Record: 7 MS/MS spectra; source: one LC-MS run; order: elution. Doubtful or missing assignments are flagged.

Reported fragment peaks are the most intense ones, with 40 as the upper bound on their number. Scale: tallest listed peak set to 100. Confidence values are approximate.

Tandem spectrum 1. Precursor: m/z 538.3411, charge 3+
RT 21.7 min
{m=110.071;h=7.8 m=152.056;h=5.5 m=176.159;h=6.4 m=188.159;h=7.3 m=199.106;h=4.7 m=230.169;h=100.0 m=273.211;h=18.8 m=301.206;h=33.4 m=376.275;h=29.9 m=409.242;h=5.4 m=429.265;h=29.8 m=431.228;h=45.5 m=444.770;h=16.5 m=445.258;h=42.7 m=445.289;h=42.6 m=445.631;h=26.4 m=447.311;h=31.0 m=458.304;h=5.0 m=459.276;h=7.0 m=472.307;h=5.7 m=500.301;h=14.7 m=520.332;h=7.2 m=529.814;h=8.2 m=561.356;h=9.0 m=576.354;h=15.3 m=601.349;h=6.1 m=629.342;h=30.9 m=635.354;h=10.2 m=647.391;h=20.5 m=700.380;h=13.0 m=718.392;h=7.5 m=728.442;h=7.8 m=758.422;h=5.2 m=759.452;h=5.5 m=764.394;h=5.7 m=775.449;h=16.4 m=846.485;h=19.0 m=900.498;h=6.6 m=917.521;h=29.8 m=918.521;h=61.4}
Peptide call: (tmt)-K(tmt)QLSHGQK(tmt), probability 0.90
Marked peaks:
{m=110.071;h=7.8 [immonium H] m=152.056;h=5.5 [?] m=176.159;h=6.4 [?] m=188.159;h=7.3 [?] m=199.106;h=4.7 [?] m=230.169;h=100.0 [tag ion] m=273.211;h=18.8 [?] m=301.206;h=33.4 [?] m=376.275;h=29.9 [y(1)+] m=409.242;h=5.4 [?] m=429.265;h=29.8 [?] m=431.228;h=45.5 [?] m=444.770;h=16.5 [?] m=445.258;h=42.7 [?] m=445.289;h=42.6 [?] m=445.631;h=26.4 [?] m=447.311;h=31.0 [?] m=458.304;h=5.0 [b(4)++] m=459.276;h=7.0 [?] m=472.307;h=5.7 [?] m=500.301;h=14.7 [?] m=520.332;h=7.2 [?] m=529.814;h=8.2 [?] m=561.356;h=9.0 [y(3)+] m=576.354;h=15.3 [?] m=601.349;h=6.1 [?] m=629.342;h=30.9 [?] m=635.354;h=10.2 [?] m=647.391;h=20.5 [?] m=700.380;h=13.0 [?] m=718.392;h=7.5 [?] m=728.442;h=7.8 [?] m=758.422;h=5.2 [?] m=759.452;h=5.5 [?] m=764.394;h=5.7 [?] m=775.449;h=16.4 [?] m=846.485;h=19.0 [?] m=900.498;h=6.6 [?] m=917.521;h=29.8 [?] m=918.521;h=61.4 [?]}

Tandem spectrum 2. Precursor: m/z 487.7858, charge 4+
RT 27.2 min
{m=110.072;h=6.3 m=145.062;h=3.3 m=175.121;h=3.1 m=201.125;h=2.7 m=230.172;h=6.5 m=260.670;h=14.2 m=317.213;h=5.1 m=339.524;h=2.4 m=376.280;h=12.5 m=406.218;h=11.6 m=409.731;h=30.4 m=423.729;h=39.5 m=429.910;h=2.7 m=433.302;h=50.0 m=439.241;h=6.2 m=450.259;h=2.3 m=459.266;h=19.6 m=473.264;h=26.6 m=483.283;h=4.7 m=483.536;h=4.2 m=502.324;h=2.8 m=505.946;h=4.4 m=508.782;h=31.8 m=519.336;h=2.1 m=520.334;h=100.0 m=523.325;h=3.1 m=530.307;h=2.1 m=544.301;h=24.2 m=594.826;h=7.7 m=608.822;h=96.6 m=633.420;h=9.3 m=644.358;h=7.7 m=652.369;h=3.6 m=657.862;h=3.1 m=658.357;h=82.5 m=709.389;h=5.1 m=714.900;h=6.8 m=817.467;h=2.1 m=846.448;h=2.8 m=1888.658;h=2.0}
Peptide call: (tmt)-GVHEGHVAAEVISGK(tmt), probability 0.99
Marked peaks:
{m=110.072;h=6.3 [immonium H] m=145.062;h=3.3 [internal SG] m=175.121;h=3.1 [?] m=201.125;h=2.7 [internal IS] m=230.172;h=6.5 [tag ion] m=260.670;h=14.2 [y(3)++] m=317.213;h=5.1 [y(4)++] m=339.524;h=2.4 [b(8)+++] m=376.280;h=12.5 [y(1)+] m=406.218;h=11.6 [b(10)+++] m=409.731;h=30.4 [?] m=423.729;h=39.5 [b(6)++] m=429.910;h=2.7 [?] m=433.302;h=50.0 [y(2)+] m=439.241;h=6.2 [b(11)+++] m=450.259;h=2.3 [?] m=459.266;h=19.6 [?] m=473.264;h=26.6 [b(7)++] m=483.283;h=4.7 [parent-H2O++++] m=483.536;h=4.2 [parent-H2O++++ 13C] m=502.324;h=2.8 [y(3)-H2O+] m=505.946;h=4.4 [b(13)+++] m=508.782;h=31.8 [b(8)++] m=519.336;h=2.1 [?] m=520.334;h=100.0 [y(3)+] m=523.325;h=3.1 [b(3)+] m=530.307;h=2.1 [?] m=544.301;h=24.2 [b(9)++] m=594.826;h=7.7 [?] m=608.822;h=96.6 [b(10)++] m=633.420;h=9.3 [y(4)+] m=644.358;h=7.7 [?] m=652.369;h=3.6 [b(4)+] m=657.862;h=3.1 [?] m=658.357;h=82.5 [b(11)++] m=709.389;h=5.1 [b(5)+] m=714.900;h=6.8 [b(12)++] m=817.467;h=2.1 [?] m=846.448;h=2.8 [b(6)+] m=1888.658;h=2.0 [?]}

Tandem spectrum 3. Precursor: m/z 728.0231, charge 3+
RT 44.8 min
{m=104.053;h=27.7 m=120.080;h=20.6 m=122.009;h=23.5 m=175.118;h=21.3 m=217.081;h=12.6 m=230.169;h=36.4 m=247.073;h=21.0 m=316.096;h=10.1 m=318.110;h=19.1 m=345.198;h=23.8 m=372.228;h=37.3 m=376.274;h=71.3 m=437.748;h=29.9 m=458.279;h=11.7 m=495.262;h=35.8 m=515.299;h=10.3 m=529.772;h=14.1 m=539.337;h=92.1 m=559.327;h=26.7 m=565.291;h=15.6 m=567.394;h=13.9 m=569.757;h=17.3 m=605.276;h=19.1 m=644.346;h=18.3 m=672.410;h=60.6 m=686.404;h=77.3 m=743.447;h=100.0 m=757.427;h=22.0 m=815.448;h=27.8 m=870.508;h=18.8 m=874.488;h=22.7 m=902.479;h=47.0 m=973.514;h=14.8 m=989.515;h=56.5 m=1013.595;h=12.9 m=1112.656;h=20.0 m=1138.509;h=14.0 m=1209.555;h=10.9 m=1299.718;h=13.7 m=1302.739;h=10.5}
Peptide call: [+229.1629]-DITLAMDC[+45.9877]AASEFYK[+229.1629], probability 0.90
Marked peaks:
{m=104.053;h=27.7 [immonium M] m=120.080;h=20.6 [immonium F] m=122.009;h=23.5 [?] m=175.118;h=21.3 [?] m=217.081;h=12.6 [internal SE] m=230.169;h=36.4 [tag ion] m=247.073;h=21.0 [internal MD] m=316.096;h=10.1 [?] m=318.110;h=19.1 [internal AMD] m=345.198;h=23.8 [b(1)+] m=372.228;h=37.3 [?] m=376.274;h=71.3 [y(1)+] m=437.748;h=29.9 [?] m=458.279;h=11.7 [b(2)+] m=495.262;h=35.8 [?] m=515.299;h=10.3 [?] m=529.772;h=14.1 [?] m=539.337;h=92.1 [y(2)+] m=559.327;h=26.7 [b(3)+] m=565.291;h=15.6 [?] m=567.394;h=13.9 [?] m=569.757;h=17.3 [?] m=605.276;h=19.1 [?] m=644.346;h=18.3 [?] m=672.410;h=60.6 [b(4)+] m=686.404;h=77.3 [y(3)+] m=743.447;h=100.0 [b(5)+] m=757.427;h=22.0 [?] m=815.448;h=27.8 [y(4)+] m=870.508;h=18.8 [?] m=874.488;h=22.7 [b(6)+] m=902.479;h=47.0 [y(5)+] m=973.514;h=14.8 [y(6)+] m=989.515;h=56.5 [b(7)+] m=1013.595;h=12.9 [?] m=1112.656;h=20.0 [?] m=1138.509;h=14.0 [b(8)+] m=1209.555;h=10.9 [b(9)+] m=1299.718;h=13.7 [?] m=1302.739;h=10.5 [?]}

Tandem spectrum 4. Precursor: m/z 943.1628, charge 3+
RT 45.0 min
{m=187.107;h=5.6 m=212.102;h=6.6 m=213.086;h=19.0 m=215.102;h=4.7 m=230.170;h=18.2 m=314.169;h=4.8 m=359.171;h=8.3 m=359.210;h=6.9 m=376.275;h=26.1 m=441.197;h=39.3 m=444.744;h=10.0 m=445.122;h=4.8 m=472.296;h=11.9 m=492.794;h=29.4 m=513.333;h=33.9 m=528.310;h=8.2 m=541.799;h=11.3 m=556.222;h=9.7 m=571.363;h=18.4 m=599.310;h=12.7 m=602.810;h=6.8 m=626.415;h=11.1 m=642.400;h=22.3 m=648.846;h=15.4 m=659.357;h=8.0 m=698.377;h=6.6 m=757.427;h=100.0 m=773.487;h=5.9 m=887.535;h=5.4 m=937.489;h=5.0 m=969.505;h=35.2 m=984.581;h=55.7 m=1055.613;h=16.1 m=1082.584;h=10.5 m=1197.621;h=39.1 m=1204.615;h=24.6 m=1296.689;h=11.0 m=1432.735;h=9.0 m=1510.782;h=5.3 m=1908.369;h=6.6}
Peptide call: [+229.1629]-ELVADPDIDVVDIC[+45.9877]APNFLHK[+229.1629], probability 0.90
Marked peaks:
{m=187.107;h=5.6 [internal DV-CO] m=212.102;h=6.6 [internal PN] m=213.086;h=19.0 [internal DP] m=215.102;h=4.7 [internal DV] m=230.170;h=18.2 [tag ion] m=314.169;h=4.8 [internal DVV] m=359.171;h=8.3 [internal PNF] m=359.210;h=6.9 [b(1)+] m=376.275;h=26.1 [y(1)+] m=441.197;h=39.3 [internal DPDI] m=444.744;h=10.0 [?] m=445.122;h=4.8 [?] m=472.296;h=11.9 [b(2)+] m=492.794;h=29.4 [y(6)++] m=513.333;h=33.9 [y(2)+] m=528.310;h=8.2 [y(7)++] m=541.799;h=11.3 [?] m=556.222;h=9.7 [?] m=571.363;h=18.4 [b(3)+] m=599.310;h=12.7 [?] m=602.810;h=6.8 [y(8)++] m=626.415;h=11.1 [y(3)+] m=642.400;h=22.3 [b(4)+] m=648.846;h=15.4 [?] m=659.357;h=8.0 [y(9)++] m=698.377;h=6.6 [?] m=757.427;h=100.0 [b(5)+] m=773.487;h=5.9 [y(4)+] m=887.535;h=5.4 [y(5)+] m=937.489;h=5.0 [parent-NH3+++] m=969.505;h=35.2 [b(7)+] m=984.581;h=55.7 [y(6)+] m=1055.613;h=16.1 [y(7)+] m=1082.584;h=10.5 [b(8)+] m=1197.621;h=39.1 [b(9)+] m=1204.615;h=24.6 [y(8)+] m=1296.689;h=11.0 [b(10)+] m=1432.735;h=9.0 [y(10)+] m=1510.782;h=5.3 [b(12)+] m=1908.369;h=6.6 [?]}

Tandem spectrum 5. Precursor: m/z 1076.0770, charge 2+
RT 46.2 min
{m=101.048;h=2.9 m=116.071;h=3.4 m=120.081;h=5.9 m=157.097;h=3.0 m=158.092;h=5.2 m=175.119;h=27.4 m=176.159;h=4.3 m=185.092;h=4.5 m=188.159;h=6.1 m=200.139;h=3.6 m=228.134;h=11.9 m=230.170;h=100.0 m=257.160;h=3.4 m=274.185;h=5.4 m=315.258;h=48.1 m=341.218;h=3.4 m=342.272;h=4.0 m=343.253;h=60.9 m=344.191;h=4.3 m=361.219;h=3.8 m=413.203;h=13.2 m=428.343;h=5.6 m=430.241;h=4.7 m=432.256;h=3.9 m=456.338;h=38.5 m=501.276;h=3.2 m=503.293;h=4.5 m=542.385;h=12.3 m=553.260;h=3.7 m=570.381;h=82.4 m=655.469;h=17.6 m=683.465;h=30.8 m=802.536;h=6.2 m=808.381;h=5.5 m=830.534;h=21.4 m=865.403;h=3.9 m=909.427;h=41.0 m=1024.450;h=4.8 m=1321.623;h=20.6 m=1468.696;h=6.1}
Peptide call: [+229.1629]-ILNIFPSIDTGVC[+45.9877]AASVR, probability 0.90
Marked peaks:
{m=101.048;h=2.9 [?] m=116.071;h=3.4 [?] m=120.081;h=5.9 [immonium F] m=157.097;h=3.0 [internal GV] m=158.092;h=5.2 [y(1)-NH3+] m=175.119;h=27.4 [y(1)+] m=176.159;h=4.3 [?] m=185.092;h=4.5 [internal PS] m=188.159;h=6.1 [?] m=200.139;h=3.6 [internal LN-CO] m=228.134;h=11.9 [internal LN] m=230.170;h=100.0 [tag ion] m=257.160;h=3.4 [y(2)-NH3+] m=274.185;h=5.4 [y(2)+] m=315.258;h=48.1 [a(1)+] m=341.218;h=3.4 [internal LNI] m=342.272;h=4.0 [?] m=343.253;h=60.9 [b(1)+] m=344.191;h=4.3 [y(3)-NH3+] m=361.219;h=3.8 [y(3)+] m=413.203;h=13.2 [internal PSID] m=428.343;h=5.6 [a(2)+] m=430.241;h=4.7 [?] m=432.256;h=3.9 [y(4)+] m=456.338;h=38.5 [b(2)+] m=501.276;h=3.2 [?] m=503.293;h=4.5 [y(5)+] m=542.385;h=12.3 [a(3)+] m=553.260;h=3.7 [?] m=570.381;h=82.4 [b(3)+] m=655.469;h=17.6 [a(4)+] m=683.465;h=30.8 [b(4)+] m=802.536;h=6.2 [a(5)+] m=808.381;h=5.5 [y(8)+] m=830.534;h=21.4 [b(5)+] m=865.403;h=3.9 [?] m=909.427;h=41.0 [y(9)+] m=1024.450;h=4.8 [y(10)+] m=1321.623;h=20.6 [y(13)+] m=1468.696;h=6.1 [y(14)+]}

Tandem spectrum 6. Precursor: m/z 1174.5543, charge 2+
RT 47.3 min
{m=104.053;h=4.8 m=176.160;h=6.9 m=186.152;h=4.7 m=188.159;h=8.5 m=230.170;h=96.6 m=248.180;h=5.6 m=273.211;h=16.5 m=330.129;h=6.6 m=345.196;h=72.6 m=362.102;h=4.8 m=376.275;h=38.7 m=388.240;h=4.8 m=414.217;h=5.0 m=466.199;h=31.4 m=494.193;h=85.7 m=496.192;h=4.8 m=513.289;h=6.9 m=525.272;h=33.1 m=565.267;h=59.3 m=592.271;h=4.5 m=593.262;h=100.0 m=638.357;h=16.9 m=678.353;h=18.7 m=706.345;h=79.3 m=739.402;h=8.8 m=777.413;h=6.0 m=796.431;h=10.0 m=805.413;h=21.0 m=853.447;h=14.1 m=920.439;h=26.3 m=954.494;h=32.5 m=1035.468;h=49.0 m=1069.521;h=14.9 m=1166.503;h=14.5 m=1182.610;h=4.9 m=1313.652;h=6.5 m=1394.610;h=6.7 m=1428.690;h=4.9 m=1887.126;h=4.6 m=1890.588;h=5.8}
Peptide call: [+229.1629]-DC[+45.9877]VLVDDMIDTGGTLC[+45.9877]K[+229.1629], probability 0.90
Marked peaks:
{m=104.053;h=4.8 [immonium M] m=176.160;h=6.9 [?] m=186.152;h=4.7 [?] m=188.159;h=8.5 [?] m=230.170;h=96.6 [tag ion] m=248.180;h=5.6 [?] m=273.211;h=16.5 [?] m=330.129;h=6.6 [internal VDD] m=345.196;h=72.6 [b(1)+] m=362.102;h=4.8 [internal DDM] m=376.275;h=38.7 [y(1)+] m=388.240;h=4.8 [?] m=414.217;h=5.0 [?] m=466.199;h=31.4 [a(2)+] m=494.193;h=85.7 [b(2)+] m=496.192;h=4.8 [?] m=513.289;h=6.9 [?] m=525.272;h=33.1 [y(2)+] m=565.267;h=59.3 [a(3)+] m=592.271;h=4.5 [?] m=593.262;h=100.0 [b(3)+] m=638.357;h=16.9 [y(3)+] m=678.353;h=18.7 [a(4)+] m=706.345;h=79.3 [b(4)+] m=739.402;h=8.8 [y(4)+] m=777.413;h=6.0 [?] m=796.431;h=10.0 [y(5)+] m=805.413;h=21.0 [b(5)+] m=853.447;h=14.1 [y(6)+] m=920.439;h=26.3 [b(6)+] m=954.494;h=32.5 [y(7)+] m=1035.468;h=49.0 [b(7)+] m=1069.521;h=14.9 [y(8)+] m=1166.503;h=14.5 [b(8)+] m=1182.610;h=4.9 [y(9)+] m=1313.652;h=6.5 [y(10)+] m=1394.610;h=6.7 [b(10)+] m=1428.690;h=4.9 [?] m=1887.126;h=4.6 [?] m=1890.588;h=5.8 [?]}

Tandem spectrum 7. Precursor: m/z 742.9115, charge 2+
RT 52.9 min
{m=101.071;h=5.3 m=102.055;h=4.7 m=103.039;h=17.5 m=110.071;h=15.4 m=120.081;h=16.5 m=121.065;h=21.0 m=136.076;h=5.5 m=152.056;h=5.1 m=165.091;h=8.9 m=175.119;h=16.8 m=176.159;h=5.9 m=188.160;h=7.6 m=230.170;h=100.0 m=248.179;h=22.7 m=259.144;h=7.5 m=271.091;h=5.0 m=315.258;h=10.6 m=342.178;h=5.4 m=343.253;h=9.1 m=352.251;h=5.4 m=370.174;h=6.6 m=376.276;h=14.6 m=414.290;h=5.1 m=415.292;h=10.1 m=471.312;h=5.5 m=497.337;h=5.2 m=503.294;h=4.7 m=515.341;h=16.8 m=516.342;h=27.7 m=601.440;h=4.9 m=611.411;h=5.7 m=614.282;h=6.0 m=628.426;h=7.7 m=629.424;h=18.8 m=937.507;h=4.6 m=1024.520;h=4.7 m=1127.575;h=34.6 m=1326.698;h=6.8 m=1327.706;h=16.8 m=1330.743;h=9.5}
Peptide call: no confident match

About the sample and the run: Proteins were digested with trypsin. Fragmentation method: HCD.